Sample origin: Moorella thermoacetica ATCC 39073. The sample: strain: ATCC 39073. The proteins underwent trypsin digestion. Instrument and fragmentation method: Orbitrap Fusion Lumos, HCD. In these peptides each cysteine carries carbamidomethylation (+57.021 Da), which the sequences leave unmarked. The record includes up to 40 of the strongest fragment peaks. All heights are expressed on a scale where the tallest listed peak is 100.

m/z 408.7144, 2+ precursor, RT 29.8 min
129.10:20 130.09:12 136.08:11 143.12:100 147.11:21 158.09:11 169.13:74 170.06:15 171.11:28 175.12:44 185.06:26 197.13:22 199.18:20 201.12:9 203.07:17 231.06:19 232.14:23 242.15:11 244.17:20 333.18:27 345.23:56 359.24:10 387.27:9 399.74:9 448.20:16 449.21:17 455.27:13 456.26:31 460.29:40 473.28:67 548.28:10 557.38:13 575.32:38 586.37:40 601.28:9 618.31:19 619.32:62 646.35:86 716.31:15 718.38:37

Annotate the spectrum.
  473.28 y4
  345.23 y3
  175.12 y1
  586.37 y5
  456.26 y4-NH3
  232.14 y2
  231.06 b2
  203.07 a2
  455.27 y4-H2O
  158.09 y1-NH3

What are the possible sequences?
1. DDLQLGR, probability 0.99

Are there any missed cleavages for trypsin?
Missed cleavages: none.

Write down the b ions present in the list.
b2.

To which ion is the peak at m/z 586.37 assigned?
That's y5 at m/z 586.37, in other words the last 5 residues (LQLGR), charge 1+.

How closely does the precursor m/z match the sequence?
The calculated m/z is 408.7141, so the error is +0.6 ppm.